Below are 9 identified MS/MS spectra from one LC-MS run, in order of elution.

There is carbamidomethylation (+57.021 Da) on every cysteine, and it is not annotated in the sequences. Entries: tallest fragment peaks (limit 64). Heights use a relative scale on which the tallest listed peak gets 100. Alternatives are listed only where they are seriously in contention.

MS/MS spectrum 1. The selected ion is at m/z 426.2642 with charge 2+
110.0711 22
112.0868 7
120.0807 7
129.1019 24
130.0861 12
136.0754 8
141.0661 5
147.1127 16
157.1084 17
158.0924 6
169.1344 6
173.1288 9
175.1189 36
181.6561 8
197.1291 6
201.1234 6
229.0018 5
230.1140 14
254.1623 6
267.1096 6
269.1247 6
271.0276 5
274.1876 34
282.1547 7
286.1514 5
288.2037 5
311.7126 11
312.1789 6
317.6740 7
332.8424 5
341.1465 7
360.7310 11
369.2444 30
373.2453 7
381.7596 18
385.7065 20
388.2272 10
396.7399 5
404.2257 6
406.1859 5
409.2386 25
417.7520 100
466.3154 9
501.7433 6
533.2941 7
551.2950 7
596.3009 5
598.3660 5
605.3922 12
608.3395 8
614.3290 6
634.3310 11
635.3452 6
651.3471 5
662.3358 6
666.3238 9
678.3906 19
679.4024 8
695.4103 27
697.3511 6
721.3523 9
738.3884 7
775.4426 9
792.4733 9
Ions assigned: 175.1189 = y1 +R, 598.3660 = y5, 695.4103 = y6 +P, 254.1623 = b2 +RP, 157.1084 = y1-H2O, 158.0924 = y1-NH3, 678.3906 = y6-NH3, 417.7520 = prec-NH3 2+, 112.0868 = immonium R-NH3
What it could be:
#1 RPKTPPR (85%)
Modified residues: none
Monoisotopic mass: 850.5137 Da
Backbone bonds with an ion: 3 of 6
Taxon: Mycobacterium tuberculosis
Residues the ladder does not order: K3-P6

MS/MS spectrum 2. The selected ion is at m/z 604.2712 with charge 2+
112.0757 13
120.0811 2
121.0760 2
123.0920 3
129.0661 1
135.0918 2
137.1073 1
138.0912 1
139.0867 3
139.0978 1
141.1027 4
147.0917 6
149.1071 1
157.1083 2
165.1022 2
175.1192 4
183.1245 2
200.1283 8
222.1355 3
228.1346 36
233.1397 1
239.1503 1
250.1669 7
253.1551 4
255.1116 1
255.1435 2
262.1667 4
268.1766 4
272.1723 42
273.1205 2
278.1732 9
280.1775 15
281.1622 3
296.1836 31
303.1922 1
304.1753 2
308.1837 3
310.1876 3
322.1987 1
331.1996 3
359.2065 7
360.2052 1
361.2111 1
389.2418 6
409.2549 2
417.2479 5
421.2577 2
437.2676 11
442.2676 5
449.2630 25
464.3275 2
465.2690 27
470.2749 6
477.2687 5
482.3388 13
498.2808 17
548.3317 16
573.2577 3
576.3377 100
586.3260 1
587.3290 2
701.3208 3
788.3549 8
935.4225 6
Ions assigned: 175.1192 = y1 +R, 272.1723 = y2 +P, 573.2577 = y5 +DAD, 701.3208 = y6 +Q, 788.3549 = y7 +S, 935.4225 = y8 +F, 273.1205 = b3 +GSQ, 157.1083 = y1-H2O, 255.1435 = y2-NH3, 255.1116 = b3-H2O, 120.0811 = immonium F
What it could be:
#1 GSQFSQDADPR (90%)
Modified residues: none
Monoisotopic mass: 1206.5265 Da
Backbone bonds with an ion: 6 of 10
Taxon: Mycobacterium tuberculosis
Residues the ladder does not order: G1-Q3, D7-D9

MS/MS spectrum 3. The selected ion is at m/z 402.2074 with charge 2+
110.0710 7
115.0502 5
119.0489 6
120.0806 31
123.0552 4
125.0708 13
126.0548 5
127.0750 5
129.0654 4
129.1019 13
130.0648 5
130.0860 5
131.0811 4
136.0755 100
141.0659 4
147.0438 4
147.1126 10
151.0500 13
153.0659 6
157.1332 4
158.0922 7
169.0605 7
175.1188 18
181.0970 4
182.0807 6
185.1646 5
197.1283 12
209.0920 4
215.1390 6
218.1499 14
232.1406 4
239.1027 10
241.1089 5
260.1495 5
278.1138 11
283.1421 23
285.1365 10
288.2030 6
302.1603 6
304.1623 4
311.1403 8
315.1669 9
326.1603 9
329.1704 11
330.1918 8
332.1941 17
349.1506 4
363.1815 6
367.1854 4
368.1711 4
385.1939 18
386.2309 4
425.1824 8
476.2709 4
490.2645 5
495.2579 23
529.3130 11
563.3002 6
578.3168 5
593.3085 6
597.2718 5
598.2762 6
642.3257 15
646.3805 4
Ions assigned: 175.1188 = y1 +R, 232.1406 = y2 +G, 363.1815 = y3 +M, 476.2709 = y4 +L, 158.0922 = y1-NH3, 329.1704 = y6-NH3 2+, 209.0920 = b2-H2O
What it could be:
#1 EPTLMGR (90%)
Modified residues: none
Monoisotopic mass: 802.4007 Da
Backbone bonds with an ion: 4 of 6
Taxon: Mycobacterium tuberculosis
Residues the ladder does not order: E1-T3

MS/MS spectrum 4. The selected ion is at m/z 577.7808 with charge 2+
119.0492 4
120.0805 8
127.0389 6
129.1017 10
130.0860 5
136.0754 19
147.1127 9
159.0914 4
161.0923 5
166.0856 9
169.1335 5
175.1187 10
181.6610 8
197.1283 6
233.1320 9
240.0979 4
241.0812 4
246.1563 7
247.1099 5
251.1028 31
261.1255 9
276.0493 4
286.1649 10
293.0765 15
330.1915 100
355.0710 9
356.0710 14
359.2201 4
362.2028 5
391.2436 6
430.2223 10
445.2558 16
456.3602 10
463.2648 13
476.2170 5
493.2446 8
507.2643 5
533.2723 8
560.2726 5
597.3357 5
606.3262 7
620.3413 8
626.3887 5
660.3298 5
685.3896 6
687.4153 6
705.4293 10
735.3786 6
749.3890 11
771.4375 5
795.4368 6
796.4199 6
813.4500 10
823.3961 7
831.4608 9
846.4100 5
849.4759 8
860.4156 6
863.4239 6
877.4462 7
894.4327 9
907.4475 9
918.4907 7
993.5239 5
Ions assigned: 175.1187 = y1 +R, 246.1563 = y2 +A, 660.3298 = y6, 823.3961 = y7 +Y, 894.4327 = y8 +A, 261.1255 = b2 +M(ox)L, 197.1283 = b2-CH4SO, 233.1320 = a2, 136.0754 = immonium Y
What it could be:
#1 M(ox)LAYGEIDAR (90%)
Modified residues: oxidation on M1
Monoisotopic mass: 1153.5438 Da
Backbone bonds with an ion: 5 of 9
Taxon: Mycobacterium tuberculosis
Residues the ladder does not order: M1-L2, G5-D8

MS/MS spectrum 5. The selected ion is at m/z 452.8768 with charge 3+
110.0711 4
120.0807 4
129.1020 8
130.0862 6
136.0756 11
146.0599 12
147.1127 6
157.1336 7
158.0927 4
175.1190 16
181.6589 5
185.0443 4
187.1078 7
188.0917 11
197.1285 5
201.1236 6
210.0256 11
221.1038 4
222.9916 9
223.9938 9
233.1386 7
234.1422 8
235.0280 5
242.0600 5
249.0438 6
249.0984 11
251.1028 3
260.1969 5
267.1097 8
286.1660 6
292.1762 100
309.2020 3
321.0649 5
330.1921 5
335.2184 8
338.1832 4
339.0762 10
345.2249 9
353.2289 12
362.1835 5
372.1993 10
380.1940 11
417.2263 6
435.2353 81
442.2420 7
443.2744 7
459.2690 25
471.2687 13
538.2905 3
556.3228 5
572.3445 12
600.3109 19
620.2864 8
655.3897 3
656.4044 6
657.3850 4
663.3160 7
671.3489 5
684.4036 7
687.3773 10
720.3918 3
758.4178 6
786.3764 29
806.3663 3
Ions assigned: 147.1127 = y1 +K, 260.1969 = y2 +L, 538.2905 = y4 +DY, 267.1097 = b2 +EH, 380.1940 = b3 +L, 129.1020 = y1-H2O, 130.0862 = y1-NH3, 249.0984 = b2-H2O, 362.1835 = b3-H2O, 110.0711 = immonium H, 136.0756 = immonium Y
What it could be:
#1 EHLYEM(ox)DYLK (90%)
Modified residues: oxidation on M6
Monoisotopic mass: 1355.6068 Da
Backbone bonds with an ion: 5 of 9
Taxon: Mycobacterium tuberculosis
Residues the ladder does not order: E1-H2, Y4-M6, D7-Y8

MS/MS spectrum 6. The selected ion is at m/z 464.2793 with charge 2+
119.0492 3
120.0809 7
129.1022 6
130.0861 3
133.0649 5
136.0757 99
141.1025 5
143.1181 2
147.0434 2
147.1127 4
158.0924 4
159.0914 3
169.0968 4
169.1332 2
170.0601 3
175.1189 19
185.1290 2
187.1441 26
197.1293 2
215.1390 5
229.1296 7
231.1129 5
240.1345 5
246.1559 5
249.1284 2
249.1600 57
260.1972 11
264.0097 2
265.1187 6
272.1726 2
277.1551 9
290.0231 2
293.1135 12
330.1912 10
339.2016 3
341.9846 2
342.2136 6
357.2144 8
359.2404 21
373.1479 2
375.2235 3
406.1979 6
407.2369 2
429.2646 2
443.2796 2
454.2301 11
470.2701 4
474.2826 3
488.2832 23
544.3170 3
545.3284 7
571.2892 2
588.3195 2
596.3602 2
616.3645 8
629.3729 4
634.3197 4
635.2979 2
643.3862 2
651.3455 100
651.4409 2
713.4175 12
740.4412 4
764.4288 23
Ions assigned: 147.1127 = y1 +K, 260.1972 = y2 +L, 375.2235 = y3 +D, 545.3284 = y5 +AV, 616.3645 = y6 +A, 713.4175 = y7 +P, 357.2144 = y7 2+, 215.1390 = b2 +TL, 129.1022 = y1-H2O, 130.0861 = y1-NH3, 197.1293 = b2-H2O, 187.1441 = a2
What it could be:
#1 TLPAAVDLK (90%)
Modified residues: none
Monoisotopic mass: 926.5437 Da
Backbone bonds with an ion: 6 of 8
Taxon: Mycobacterium tuberculosis
Residues the ladder does not order: T1-L2, A5-V6
Probably co-isolated: YLYEIAR (2+, m/z 464.25): 175.1189 = y1, 246.1559 = y2, 277.1551 = b2, 359.2404 = y3, 488.2832 = y4, 651.3455 = y5, 764.4288 = y6

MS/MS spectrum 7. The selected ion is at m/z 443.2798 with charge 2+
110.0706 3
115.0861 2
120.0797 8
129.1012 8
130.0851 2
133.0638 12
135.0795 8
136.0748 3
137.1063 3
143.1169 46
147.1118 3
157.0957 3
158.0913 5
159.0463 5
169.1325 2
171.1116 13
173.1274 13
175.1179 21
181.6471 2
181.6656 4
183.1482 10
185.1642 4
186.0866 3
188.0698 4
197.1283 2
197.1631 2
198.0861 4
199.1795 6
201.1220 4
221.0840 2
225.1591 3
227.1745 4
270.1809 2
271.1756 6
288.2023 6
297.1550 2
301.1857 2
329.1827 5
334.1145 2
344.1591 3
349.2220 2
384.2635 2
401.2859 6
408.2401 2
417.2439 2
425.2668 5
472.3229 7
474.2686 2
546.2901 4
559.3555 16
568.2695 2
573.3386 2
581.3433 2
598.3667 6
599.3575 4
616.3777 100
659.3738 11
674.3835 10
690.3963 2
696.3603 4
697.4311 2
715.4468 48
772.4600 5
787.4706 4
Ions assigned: 175.1179 = y1 +R, 288.2023 = y2 +L, 401.2859 = y3 +L, 472.3229 = y4 +A, 559.3555 = y5 +S, 616.3777 = y6 +G, 715.4468 = y7 +V, 171.1116 = b2 +GL, 270.1809 = b3 +V, 158.0913 = y1-NH3, 271.1756 = y2-NH3, 384.2635 = y3-NH3, 697.4311 = y7-H2O, 349.2220 = y7-H2O 2+, 143.1169 = a2, 129.1012 = internal-VG-CO, 157.0957 = internal-VG, 199.1795 = internal-LL-CO, 227.1745 = internal-LL, 329.1827 = internal-GSAL
What it could be:
#1 GLVGSALLR (99%)
Modified residues: none
Monoisotopic mass: 884.5444 Da
Backbone bonds with an ion: 7 of 8
Taxon: Mycobacterium tuberculosis
Residues the ladder does not order: G1-L2

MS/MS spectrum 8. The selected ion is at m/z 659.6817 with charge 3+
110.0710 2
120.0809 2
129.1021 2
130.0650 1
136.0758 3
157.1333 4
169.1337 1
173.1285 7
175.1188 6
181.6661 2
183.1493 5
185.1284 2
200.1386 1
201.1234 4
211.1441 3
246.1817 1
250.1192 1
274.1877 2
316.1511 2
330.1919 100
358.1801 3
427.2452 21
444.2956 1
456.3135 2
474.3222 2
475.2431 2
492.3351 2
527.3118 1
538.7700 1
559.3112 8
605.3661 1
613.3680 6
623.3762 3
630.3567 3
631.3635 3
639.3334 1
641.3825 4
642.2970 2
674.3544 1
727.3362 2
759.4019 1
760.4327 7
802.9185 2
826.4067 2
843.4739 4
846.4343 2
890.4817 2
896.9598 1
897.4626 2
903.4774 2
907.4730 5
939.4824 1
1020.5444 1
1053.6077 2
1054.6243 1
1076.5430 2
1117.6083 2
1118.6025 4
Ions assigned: 175.1188 = y1 +R, 475.2431 = y3 +WN, 727.3362 = y5 +HD, 826.4067 = y6 +V, 939.4824 = y7 +L, 1076.5430 = y8 +H, 538.7700 = y8 2+, 674.3544 = y11 2+ +ASL, 759.4019 = y13 2+ +GL, 802.9185 = y14 2+ +S, 846.4343 = y15 2+ +S, 896.9598 = y16 2+ +T, 185.1284 = b2 +AL, 630.3567 = b7, 1020.5444 = b11-H2O, 157.1333 = a2, 110.0710 = immonium H, 897.4626 = y16 2+ isotope
What it could be:
#1 ALTSSGLASLHLVHDWNR (90%)
Modified residues: none
Monoisotopic mass: 1976.0228 Da
Backbone bonds with an ion: 11 of 17
Taxon: Mycobacterium tuberculosis
Residues the ladder does not order: A1-L2, G6-L7, A8-L10, H14-D15, W16-N17

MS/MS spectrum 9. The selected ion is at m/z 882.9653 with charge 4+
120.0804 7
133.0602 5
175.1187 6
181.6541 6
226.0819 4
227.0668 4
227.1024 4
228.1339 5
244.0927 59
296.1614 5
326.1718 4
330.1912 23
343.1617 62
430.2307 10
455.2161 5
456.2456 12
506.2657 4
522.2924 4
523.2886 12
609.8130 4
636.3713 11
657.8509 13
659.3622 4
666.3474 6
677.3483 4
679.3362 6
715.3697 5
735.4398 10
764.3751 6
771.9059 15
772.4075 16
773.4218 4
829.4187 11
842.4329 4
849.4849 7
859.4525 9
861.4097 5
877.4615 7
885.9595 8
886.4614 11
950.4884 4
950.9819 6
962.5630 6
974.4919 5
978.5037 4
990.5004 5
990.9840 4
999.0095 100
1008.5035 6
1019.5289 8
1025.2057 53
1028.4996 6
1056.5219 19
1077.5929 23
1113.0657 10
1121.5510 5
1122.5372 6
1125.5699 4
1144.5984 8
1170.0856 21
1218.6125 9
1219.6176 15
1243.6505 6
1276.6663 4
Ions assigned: 175.1187 = y1 +R, 859.4525 = y7, 430.2307 = y7 2+, 657.8509 = y12 2+, 715.3697 = y13 2+ +D, 771.9059 = y14 2+ +L, 829.4187 = y15 2+ +D, 885.9595 = y16 2+ +I, 950.4884 = y17 2+ +E, 999.0095 = y18 2+ +P, 666.3474 = y18 3+, 1056.5219 = y19 2+ +D, 1113.0657 = y20 2+ +L, 1170.0856 = y21 2+ +N, 1219.6176 = y22 2+ +V, 1025.2057 = y28 3+, 244.0927 = b2 +DQ, 343.1617 = b3 +V, 456.2456 = b4 +I, 842.4329 = y7-NH3, 1028.4996 = y9-NH3, 990.5004 = y18-NH3 2+, 226.0819 = b2-H2O, 227.0668 = b2-NH3, 227.1024 = internal-PE, 228.1339 = internal-QV, 296.1614 = internal-PPT, 326.1718 = internal-LDP, 455.2161 = internal-LDPE, 523.2886 = internal-PPTLN, 636.3713 = internal-PPTLNL, 772.4075 = y14 2+ isotope, 886.4614 = y16 2+ isotope, 950.9819 = y17 2+ isotope
What it could be:
#1 DQVIPPTLNLVNLDPEIDLDVVAGEPRPGNYR (99%)
Modified residues: none
Monoisotopic mass: 3527.8260 Da
Backbone bonds with an ion: 16 of 31
Taxon: Mycobacterium tuberculosis
Residues the ladder does not order: D1-Q2, P5-L10, V21-E25, P26-Y31

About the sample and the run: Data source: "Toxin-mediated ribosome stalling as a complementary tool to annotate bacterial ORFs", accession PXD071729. organism=Mycobacterium tuberculosis H37Rv. The proteins were cleaved with trypsin. Instrument: Orbitrap Eclipse.